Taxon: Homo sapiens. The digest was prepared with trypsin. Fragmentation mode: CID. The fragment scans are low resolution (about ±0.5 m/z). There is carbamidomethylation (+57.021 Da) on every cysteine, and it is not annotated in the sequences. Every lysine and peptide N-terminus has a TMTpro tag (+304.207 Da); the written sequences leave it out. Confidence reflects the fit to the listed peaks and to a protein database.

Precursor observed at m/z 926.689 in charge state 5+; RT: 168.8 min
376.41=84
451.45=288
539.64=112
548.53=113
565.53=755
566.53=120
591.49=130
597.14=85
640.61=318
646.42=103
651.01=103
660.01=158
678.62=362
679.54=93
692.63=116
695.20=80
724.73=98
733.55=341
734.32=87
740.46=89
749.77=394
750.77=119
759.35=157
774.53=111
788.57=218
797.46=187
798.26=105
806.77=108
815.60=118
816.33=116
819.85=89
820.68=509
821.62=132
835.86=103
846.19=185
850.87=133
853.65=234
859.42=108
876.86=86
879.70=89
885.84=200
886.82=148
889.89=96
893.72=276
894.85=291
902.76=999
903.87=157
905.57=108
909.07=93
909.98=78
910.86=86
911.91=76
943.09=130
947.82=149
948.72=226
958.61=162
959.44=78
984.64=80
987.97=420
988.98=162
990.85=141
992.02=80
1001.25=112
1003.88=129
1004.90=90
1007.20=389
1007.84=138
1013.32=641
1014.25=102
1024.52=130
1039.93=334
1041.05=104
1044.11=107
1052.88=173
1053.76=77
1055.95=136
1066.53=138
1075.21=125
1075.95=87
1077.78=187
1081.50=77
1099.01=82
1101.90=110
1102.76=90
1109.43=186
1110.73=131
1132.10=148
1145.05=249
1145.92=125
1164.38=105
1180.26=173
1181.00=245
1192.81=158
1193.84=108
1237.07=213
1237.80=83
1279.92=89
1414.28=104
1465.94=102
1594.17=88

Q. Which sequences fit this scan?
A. ASQTQQEDSGEQPLPPTSNQDLGEASLQATLLGLAALNK (prob. 99%)

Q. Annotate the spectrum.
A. y1 451.45, y2 565.53, y3 678.62, y4 749.77, y5 820.68, y7 990.85, y15²⁺ 894.85, y17²⁺ 987.97, y19²⁺ 1101.90, b1 376.41, b3 591.49, b4 692.63, b6 948.72, b7 1077.78, b8 1192.81, b9²⁺ 640.61, b11 1465.94, b11²⁺ 733.55, b14²⁺ 902.76, y2-NH3 548.53, y2 isotope 566.53, y3 isotope 679.54, y4 isotope 750.77, y5 isotope 821.62, y7 isotope 992.02, b8 isotope 1193.84

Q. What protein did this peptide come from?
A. GH3 domain-containing protein (GHDC, Q8N2G8), residues 102 to 140.

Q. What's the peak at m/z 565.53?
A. m/z 565.53, ion y2, the last 2 residues (NK), charge 1+.

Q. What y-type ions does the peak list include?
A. y1, y2, y3, y4, y5, y7, y15, y17 and y19.